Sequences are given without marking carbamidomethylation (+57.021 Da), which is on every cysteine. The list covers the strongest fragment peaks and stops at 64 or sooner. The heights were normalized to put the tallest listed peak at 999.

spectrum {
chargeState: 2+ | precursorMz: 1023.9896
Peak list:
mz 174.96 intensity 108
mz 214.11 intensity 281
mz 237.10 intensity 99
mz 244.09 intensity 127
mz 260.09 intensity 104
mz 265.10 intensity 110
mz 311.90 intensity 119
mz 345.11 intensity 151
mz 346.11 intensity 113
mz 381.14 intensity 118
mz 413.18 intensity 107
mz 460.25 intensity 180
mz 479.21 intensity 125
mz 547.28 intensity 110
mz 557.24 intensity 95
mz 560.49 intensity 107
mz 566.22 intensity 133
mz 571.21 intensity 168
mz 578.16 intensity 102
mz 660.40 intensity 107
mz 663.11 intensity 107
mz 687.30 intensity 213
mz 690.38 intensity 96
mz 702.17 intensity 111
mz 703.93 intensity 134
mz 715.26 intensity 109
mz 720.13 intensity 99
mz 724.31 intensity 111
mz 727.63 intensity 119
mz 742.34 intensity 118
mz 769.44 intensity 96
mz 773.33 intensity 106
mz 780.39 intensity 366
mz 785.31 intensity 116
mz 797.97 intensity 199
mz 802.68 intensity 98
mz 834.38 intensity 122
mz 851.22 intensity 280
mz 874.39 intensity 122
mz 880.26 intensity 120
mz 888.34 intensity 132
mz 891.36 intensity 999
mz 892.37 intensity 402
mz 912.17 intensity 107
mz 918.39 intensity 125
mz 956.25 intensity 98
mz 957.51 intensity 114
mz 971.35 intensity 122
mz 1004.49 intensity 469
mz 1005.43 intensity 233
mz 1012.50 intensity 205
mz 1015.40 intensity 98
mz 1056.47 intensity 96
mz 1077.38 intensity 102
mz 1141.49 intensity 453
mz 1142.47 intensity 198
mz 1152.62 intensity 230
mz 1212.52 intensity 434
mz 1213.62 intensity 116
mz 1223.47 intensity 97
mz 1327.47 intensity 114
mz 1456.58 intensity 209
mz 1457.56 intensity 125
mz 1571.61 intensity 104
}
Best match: VNYTIEDAHIGSSLEQDR
Probability: 0.99
PTMs: none; Chemical formula: C86H135N25O33; Theoretical neutral mass: 2045.9654 Da; Explained intensity: 47%; Protein match: DNA-directed RNA polymerase subunit alpha (rpoA, Q110D1); Order not fixed by the main ion series: V1-N2, Y3-T4, E15-D17
Interpreted peaks: 891.36 [y8], 1004.49 [y9], 1141.49 [y10], 1212.52 [y11], 892.37 [y8 13C], 214.11 [b2], 1005.43 [y9 13C], 1456.58 [y13], 1142.47 [y10 13C], 460.25 [b4-18], 571.21 [y10(2+)], 888.34 [b8-18], 1457.56 [y13 13C], 834.38 [y7], 874.39 [y8-17], 785.31 [y14(2+)], 1327.47 [y12], 547.28 [y4], 174.96 [y1], 660.40 [y5]

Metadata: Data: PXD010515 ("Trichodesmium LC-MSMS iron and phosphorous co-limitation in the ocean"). Origin (species): Trichodesmium erythraeum IMS101. Recorded for this sample: strain: IMS101. The peptides result from digestion with trypsin. MS used: Orbitrap Fusion. Fragment m/z values are accurate only to about 0.5.